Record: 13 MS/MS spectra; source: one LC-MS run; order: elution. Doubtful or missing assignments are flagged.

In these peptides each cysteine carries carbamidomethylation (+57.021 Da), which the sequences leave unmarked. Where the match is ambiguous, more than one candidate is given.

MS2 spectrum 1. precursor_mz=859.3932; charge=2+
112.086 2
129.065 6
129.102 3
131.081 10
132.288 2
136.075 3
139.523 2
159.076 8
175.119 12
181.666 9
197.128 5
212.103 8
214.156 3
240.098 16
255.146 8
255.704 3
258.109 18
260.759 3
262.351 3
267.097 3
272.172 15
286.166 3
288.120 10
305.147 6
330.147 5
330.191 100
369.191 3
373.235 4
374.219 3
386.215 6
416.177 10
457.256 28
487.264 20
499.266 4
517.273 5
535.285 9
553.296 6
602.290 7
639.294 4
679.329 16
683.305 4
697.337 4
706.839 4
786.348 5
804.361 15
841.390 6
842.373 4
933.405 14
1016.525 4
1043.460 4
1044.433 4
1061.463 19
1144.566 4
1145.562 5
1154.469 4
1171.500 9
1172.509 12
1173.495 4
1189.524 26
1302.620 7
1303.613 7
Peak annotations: 175.12 y1 +R | 272.17 y2 +P | 386.22 y3 +N | 487.26 y4 +T | 602.29 y5 +D | 804.36 y6 +W[Oxidation] | 933.41 y7 +E | 1061.46 y8 +Q | 1189.52 y9 +Q | 1302.62 y10 +I | 159.08 b2 +SA | 288.12 b3 +E | 416.18 b4 +Q | 255.15 y2-NH3 | 369.19 y3-NH3 | 786.35 y6-H2O | 1043.46 y8-H2O | 1044.43 y8-NH3 | 1171.50 y9-H2O | 1172.51 y9-NH3 | 706.84 y11-H2O 2+ | 131.08 a2 | 212.10 internal NP | 240.10 internal EQ-H2O | 258.11 internal EQ | 112.09 immonium R-NH3 | 1303.61 y10 isotope
Suggested sequence: SAEQIQQEW[Oxidation]DTNPR [90%]

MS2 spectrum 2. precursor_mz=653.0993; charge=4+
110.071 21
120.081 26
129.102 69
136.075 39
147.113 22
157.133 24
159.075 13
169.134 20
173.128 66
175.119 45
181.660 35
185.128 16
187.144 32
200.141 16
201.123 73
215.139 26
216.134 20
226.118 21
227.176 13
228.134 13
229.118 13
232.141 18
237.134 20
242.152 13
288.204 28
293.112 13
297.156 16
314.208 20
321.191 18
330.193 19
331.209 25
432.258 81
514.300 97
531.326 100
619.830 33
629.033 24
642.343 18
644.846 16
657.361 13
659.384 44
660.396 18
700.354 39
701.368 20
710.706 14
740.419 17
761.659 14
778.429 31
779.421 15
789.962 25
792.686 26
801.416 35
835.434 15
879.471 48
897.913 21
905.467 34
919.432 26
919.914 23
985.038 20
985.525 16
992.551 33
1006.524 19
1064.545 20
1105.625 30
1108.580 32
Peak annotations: 175.12 y1 +R | 619.83 y11 2+ | 740.42 y13 2+ +LK | 789.96 y14 2+ +V | 1064.55 y19 2+ | 226.12 b3 +AGP | 297.16 b4 +A | 120.08 immonium F
Suggested sequence: AGPALACGNAFVLKPSERDPSVPVR as its M+1 isotope [85%]

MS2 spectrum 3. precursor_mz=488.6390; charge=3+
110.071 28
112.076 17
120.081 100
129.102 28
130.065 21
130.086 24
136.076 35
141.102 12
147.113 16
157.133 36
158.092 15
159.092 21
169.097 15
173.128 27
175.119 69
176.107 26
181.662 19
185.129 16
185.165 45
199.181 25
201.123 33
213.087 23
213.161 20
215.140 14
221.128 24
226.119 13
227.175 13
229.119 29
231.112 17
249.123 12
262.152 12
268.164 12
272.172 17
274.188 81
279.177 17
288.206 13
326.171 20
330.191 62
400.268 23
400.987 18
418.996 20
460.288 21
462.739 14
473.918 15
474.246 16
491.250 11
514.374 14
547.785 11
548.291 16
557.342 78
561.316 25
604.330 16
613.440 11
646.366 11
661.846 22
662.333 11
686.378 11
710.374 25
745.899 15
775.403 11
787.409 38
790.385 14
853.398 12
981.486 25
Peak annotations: 175.12 y1 +R | 460.29 y4 +ALT | 557.34 y5 +P | 279.18 y5 2+ | 686.38 y6 +E | 213.16 b2 +VL | 158.09 y1-NH3 | 185.17 a2
Suggested sequence: VLLLAPAVEPALTR as its M+1 isotope [70%]

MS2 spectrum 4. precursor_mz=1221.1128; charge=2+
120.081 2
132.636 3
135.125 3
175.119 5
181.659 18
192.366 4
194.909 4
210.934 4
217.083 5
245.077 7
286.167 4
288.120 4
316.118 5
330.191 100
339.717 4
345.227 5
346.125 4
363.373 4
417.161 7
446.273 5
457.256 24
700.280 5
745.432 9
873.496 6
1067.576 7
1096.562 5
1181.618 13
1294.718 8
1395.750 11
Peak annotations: 175.12 y1 +R | 345.23 y3 +GL | 446.27 y4 +T | 745.43 y6 +WL | 873.50 y7 +Q | 1067.58 y9 +GH | 1181.62 y10 +N | 1395.75 y12 +TI | 288.12 b3 +ATD | 417.16 b4 +E | 700.28 b7-H2O | 346.13 internal TDE
Suggested sequence: ATDEAETVEVTINGHQWLTGLR as its M+1 isotope [99%]

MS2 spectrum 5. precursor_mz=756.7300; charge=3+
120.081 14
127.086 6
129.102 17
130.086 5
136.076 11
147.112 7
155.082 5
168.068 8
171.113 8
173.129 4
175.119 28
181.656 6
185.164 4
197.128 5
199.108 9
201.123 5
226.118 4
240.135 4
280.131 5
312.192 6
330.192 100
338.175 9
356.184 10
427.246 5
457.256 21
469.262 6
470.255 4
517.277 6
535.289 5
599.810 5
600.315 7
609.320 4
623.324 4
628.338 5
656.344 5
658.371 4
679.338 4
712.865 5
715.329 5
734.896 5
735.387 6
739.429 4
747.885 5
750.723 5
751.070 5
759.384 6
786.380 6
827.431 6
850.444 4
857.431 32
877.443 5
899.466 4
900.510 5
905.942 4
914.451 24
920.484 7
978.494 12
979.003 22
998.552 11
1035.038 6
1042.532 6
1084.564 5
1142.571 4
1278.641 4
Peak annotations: 175.12 y1 +R | 599.81 y9 2+ | 857.43 y14 2+ | 914.45 y15 2+ +N | 978.49 y16 2+ +K | 1035.04 y17 2+ +I | 199.11 b2 +TP | 312.19 b3 +I | 535.29 b10 2+ | 905.94 y15-NH3 2+ | 469.26 b9-NH3 2+ | 171.11 a2 | 750.72 precursor-NH3 3+ | 120.08 immonium F | 136.08 immonium Y | 600.32 y9 2+ isotope | 979.00 y16 2+ isotope
Suggested sequence: TPIKNPVGFDRPQFFGQYR as its M+1 isotope [90%]

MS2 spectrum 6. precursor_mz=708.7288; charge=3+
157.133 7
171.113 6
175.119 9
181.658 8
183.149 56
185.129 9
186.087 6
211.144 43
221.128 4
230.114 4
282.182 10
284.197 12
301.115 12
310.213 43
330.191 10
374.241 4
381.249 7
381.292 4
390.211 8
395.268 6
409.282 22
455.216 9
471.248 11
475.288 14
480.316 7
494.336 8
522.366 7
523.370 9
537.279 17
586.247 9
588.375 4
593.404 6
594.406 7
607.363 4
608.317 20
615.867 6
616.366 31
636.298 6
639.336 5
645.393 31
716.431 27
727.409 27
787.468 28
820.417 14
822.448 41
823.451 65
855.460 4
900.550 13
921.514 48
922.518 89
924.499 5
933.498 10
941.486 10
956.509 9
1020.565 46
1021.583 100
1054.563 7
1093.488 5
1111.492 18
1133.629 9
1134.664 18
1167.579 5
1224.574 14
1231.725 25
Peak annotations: 175.12 y1 +R | 727.41 y7 | 855.46 y8 +Q | 956.51 y9 +T | 941.49 b9 | 471.25 b9 2+ | 1054.56 b10 +L
Suggested sequence: M[Oxidation]LRPGGVVDLLTQPGGLLDR as its M+1 isotope [55%]

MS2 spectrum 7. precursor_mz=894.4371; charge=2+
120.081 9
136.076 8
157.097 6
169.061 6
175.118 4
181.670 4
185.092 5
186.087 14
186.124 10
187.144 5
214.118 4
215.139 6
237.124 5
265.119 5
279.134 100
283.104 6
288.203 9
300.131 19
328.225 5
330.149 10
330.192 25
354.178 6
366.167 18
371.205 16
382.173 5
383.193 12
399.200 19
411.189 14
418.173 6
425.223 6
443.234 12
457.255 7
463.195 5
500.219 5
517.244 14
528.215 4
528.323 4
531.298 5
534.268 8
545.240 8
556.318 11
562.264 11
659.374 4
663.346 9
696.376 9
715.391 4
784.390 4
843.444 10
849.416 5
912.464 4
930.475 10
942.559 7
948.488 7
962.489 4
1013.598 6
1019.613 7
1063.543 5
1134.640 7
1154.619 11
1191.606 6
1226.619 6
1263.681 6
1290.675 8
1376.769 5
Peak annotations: 279.13 y2 +PY | 366.17 y3 +S | 784.39 y7 | 1226.62 y11 | 186.09 b2 +GQ | 300.13 b3 +N | 399.20 b4 +V | 562.26 b5 +Y | 169.06 b2-NH3 | 283.10 b3-NH3 | 382.17 b4-NH3 | 545.24 b5-NH3 | 371.21 a4 | 534.27 a5 | 328.23 internal TLL | 330.15 internal PMT | 443.23 internal PMTL | 556.32 internal PMTLL | 120.08 immonium F | 136.08 immonium Y
Suggested sequence: GQNVYPMTLLGTFSPY [90%]

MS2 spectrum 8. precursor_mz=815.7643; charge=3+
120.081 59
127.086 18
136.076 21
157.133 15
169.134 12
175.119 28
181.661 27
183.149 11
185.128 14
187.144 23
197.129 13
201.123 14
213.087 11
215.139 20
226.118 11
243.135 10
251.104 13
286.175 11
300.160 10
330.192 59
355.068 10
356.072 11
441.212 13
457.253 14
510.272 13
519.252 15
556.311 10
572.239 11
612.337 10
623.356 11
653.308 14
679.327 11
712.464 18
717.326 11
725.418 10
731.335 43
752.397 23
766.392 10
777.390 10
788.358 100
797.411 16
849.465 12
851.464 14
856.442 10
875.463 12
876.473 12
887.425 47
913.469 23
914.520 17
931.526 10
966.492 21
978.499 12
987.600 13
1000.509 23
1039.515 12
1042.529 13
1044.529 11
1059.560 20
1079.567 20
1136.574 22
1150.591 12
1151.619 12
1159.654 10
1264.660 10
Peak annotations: 175.12 y1 +R | 519.25 y5 | 731.34 y7 +PD | 788.36 y8 +G | 887.43 y9 +V | 1000.51 y10 +L | 1044.53 y21 2+ | 215.14 b2 +TL | 286.18 b3 +A | 777.39 y16-NH3 2+ | 197.13 b2-H2O | 612.34 b7-H2O | 725.42 b8-H2O | 187.14 a2
Suggested sequence: TLAATTALMLTGDALLVGPDSDAAR as its M+1 isotope [90%]

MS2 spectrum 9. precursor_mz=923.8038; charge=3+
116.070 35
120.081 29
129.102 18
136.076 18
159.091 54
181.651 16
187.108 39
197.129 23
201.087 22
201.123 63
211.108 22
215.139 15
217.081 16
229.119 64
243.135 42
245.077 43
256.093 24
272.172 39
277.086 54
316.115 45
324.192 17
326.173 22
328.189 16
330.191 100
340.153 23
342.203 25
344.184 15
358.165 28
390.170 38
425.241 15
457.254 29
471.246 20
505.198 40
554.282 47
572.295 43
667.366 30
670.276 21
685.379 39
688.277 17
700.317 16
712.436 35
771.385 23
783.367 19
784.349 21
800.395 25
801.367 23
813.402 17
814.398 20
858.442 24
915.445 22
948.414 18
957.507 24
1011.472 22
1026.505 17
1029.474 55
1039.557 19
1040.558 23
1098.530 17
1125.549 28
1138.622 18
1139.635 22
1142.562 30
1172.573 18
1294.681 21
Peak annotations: 116.07 y1 +P | 187.11 y2 +A | 1172.57 b13 | 159.09 immonium W
Suggested sequence: GTAGAAVQSMNLALGWPETDGLSVVGVAP as its M+1 isotope [60%]

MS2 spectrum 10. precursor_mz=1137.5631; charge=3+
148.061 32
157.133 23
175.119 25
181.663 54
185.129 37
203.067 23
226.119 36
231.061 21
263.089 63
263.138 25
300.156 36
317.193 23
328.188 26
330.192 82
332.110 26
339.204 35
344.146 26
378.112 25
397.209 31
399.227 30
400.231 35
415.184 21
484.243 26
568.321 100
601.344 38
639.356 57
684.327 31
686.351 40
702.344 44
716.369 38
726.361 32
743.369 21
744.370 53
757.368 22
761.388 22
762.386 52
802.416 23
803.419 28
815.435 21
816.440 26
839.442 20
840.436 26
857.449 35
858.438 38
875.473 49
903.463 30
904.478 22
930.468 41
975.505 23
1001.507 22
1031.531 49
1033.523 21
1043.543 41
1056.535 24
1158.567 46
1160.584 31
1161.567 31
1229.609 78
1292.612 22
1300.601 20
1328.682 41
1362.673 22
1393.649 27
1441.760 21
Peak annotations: 175.12 y1 +R | 400.23 y3 +PQ | 568.32 y5 +PA | 639.36 y6 +A | 802.42 y7 +Y | 903.46 y8 +T | 1031.53 y10 +GA | 1160.58 y11 +E | 686.35 b6 | 803.42 y7 isotope
Suggested sequence: ELLAQMPPFLTGGSMIETVTMEGATYAPAPQR as its M+3 isotope [90%]

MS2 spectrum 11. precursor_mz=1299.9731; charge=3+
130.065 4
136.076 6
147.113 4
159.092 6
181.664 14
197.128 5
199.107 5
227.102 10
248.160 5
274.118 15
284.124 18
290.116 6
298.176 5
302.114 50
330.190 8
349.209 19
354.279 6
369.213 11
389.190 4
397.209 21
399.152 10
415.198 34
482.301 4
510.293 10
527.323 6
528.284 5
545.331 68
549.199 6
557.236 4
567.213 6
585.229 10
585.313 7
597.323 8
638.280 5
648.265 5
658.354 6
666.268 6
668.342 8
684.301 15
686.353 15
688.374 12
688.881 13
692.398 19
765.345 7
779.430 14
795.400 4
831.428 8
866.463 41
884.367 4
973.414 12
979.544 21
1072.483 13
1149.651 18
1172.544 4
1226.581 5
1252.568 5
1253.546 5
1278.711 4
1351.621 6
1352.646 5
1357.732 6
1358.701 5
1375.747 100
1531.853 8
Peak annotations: 147.11 y1 +K | 248.16 y2 +T | 349.21 y3 +T | 545.33 y5 +PV | 692.40 y6 +F | 779.43 y7 +S | 866.46 y8 +S | 979.54 y9 +I | 1149.65 y11 +GL | 1375.75 y13 +PE | 688.37 y13 2+ | 1531.85 y15 +GV | 302.11 b2 +DW | 415.20 b3 +L | 528.28 b4 +L | 686.35 b6 +GT | 527.32 y5-H2O | 1357.73 y13-H2O | 668.34 b6-H2O | 1252.57 b11-H2O | 1351.62 b12-H2O | 274.12 a2 | 658.35 a6 | 197.13 internal VP | 199.11 internal TP | 227.10 internal PE | 284.12 internal PAD | 290.12 internal SMA | 298.18 internal PVT | 369.21 internal LGTP | 397.21 internal PEGL | 399.15 internal PADD | 510.29 internal PEGLI | 585.23 internal PADDW | 597.32 internal PEGLIS | 684.30 internal PADDWV | 136.08 immonium Y | 159.09 immonium W | 688.88 y13 2+ isotope
Suggested sequence: DWLLGTPADDWVSMAVVSDGSYGVPEGLISSFPVTTK as its M+1 isotope [90%]

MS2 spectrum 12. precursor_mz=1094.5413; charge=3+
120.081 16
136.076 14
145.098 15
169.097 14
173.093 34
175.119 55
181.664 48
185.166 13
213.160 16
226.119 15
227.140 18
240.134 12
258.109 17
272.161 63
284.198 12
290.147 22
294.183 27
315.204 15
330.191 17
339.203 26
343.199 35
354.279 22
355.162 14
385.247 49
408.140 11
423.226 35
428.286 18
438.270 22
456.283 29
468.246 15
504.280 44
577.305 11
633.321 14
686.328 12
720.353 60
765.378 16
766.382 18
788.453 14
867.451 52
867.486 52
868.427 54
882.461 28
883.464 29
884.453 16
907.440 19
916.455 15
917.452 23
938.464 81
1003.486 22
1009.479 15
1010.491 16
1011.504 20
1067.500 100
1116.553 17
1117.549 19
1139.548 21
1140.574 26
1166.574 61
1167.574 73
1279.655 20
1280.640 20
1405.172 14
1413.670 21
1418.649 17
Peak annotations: 175.12 y1 +R | 290.15 y2 +D | 504.28 y4 +TL | 633.32 y5 +E | 720.35 y6 +S | 938.46 y8 +AF | 1067.50 y9 +E | 1166.57 y10 +V | 1279.66 y11 +L | 173.09 b2 +TA | 272.16 b3 +V | 385.25 b4 +I | 456.28 b5 +A | 438.27 b5-H2O | 145.10 a2 | 428.29 a5 | 284.20 internal AVI | 294.18 internal PPV | 408.14 internal EYD | 423.23 internal PPVE | 120.08 immonium F | 136.08 immonium Y | 1167.57 y10 isotope
Suggested sequence: TAVIAPPVETTSAVQEYDELVEAFSETLDR as its M+1 isotope [85%]; else TAVIAPPVETTSAVQ[Deamidated]EYDELVEAFSETLDR [5%]
Either deamidation, or the instrument picked a heavier isotope.

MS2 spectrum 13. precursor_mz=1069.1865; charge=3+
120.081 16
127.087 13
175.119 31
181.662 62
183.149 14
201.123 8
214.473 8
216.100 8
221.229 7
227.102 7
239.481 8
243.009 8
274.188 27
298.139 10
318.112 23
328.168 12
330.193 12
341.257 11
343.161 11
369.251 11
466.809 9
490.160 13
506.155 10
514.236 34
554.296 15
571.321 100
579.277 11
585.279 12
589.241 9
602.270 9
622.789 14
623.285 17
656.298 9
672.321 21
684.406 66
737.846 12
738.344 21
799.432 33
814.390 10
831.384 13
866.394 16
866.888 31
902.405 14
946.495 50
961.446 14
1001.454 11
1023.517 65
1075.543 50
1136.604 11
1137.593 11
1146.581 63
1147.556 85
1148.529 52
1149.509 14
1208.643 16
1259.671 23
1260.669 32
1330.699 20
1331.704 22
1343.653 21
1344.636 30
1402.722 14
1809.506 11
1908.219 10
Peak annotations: 175.12 y1 +R | 274.19 y2 +V | 571.32 y5 +PAE | 684.41 y6 +I | 799.43 y7 +D | 946.50 y8 +F | 1075.54 y9 +E | 1146.58 y10 +A | 1259.67 y11 +L | 1330.70 y12 +A | 369.25 b4 | 554.30 y5-NH3 | 341.26 a4 | 298.14 internal PAE | 318.11 internal MAD | 328.17 internal PVM | 514.24 internal PVMAD | 120.08 immonium F | 1260.67 y11 isotope | 1331.70 y12 isotope
Suggested sequence: VGVIMGSDSDWPVMADAAAALAEFDIPAEVR as its M+2 isotope [90%]

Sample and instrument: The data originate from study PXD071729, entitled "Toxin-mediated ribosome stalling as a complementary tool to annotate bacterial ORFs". The sample is from Mycobacterium tuberculosis H37Rv. Digestion protease: trypsin. What were the spectra measured on? Orbitrap Eclipse.